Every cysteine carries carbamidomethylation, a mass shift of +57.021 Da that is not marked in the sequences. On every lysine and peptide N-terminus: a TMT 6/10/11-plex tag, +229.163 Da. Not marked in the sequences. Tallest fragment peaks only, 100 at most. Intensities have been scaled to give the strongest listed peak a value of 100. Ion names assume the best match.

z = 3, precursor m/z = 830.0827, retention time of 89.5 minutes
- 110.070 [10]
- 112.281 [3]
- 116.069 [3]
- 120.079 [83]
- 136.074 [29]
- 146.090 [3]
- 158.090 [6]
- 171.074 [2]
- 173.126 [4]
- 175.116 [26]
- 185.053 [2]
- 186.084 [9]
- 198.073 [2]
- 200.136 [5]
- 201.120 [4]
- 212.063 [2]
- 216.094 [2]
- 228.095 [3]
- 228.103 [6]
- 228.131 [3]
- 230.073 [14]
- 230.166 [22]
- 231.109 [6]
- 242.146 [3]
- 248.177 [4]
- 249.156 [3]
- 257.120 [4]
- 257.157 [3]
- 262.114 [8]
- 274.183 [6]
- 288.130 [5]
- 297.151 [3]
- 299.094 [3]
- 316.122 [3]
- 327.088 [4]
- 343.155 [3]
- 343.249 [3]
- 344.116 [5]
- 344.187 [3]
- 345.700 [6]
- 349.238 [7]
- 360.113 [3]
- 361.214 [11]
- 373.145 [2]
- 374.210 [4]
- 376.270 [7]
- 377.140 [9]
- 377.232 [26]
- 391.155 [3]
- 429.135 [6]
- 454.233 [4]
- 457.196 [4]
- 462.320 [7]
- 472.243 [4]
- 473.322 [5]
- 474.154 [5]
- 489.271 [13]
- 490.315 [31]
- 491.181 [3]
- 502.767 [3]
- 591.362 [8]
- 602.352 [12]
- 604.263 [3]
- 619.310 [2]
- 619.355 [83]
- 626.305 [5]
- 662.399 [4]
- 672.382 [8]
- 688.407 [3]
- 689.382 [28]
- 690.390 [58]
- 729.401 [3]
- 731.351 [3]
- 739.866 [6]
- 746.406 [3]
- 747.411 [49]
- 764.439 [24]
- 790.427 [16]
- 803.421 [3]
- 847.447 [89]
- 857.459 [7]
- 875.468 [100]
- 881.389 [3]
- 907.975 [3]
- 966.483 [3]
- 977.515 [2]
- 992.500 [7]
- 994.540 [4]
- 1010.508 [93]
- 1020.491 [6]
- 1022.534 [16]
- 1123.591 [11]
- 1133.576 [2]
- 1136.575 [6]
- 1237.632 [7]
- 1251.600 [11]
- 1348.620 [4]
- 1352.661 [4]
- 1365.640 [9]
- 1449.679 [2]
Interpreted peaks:
175.116  y1
274.183  y2
361.214  y3
489.271  y4
602.352  y5
689.382  y6
790.427  y7
847.447  y8
1010.508  y9
1123.591  y10
1237.632  y11
1352.661  y12
377.232  b1
490.315  b2
619.355  b3
690.390  b4
747.411  b5
875.468  b6
1022.534  b7
1136.575  b8
1251.600  b9
1365.640  b10
158.090  y1-NH3
257.157  y2-NH3
344.187  y3-NH3
472.243  y4-NH3
992.500  y9-H2O
1449.679  y13-NH3
672.382  b4-H2O
729.401  b5-H2O
857.459  b6-H2O
1348.620  b10-NH3
349.238  a1
462.320  a2
591.362  a3
662.399  a4
994.540  a7
173.126  int. SI-CO
186.084  int. GQ
200.136  int. NL-CO
201.120  int. SI
216.094  int. QS
228.131  int. NL
230.073  int. ND
242.146  int. IQ
257.120  int. AGQ
262.114  int. FN
343.155  int. DNL
344.116  int. NDN
377.140  int. FND
457.196  int. NDNL
491.181  int. FNDN
120.079  imm F
136.074  imm Y
230.166  cleaved tag
Peptide: FIEAGQFNDNLYGTSIQSVR
Conf.: very strong, 99%
Mods: only the fixed ones | Precursor error: -13.4 ppm | Intensity explained: 84% | Backbone bonds with an ion: 19 of 19 | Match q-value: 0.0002 | Protein: Disks large homolog 3 (Dlg3, P70175) | Protein's organism: Mus musculus | Measured neutral mass: 2487.226 Da | Order not shown by the fragments: none

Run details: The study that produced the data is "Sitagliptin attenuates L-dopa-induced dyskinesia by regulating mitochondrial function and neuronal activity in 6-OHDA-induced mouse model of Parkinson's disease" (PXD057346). The sample was sourced from Mus musculus. Experimental condition: run type: fraction series; material: striatum; mixed conditions: vehicle + L-dopa and sitagliptin + L-dopa; fraction: fraction 05. The digest was prepared with trypsin. Instrument: Orbitrap Exploris 240; fragmentation: HCD.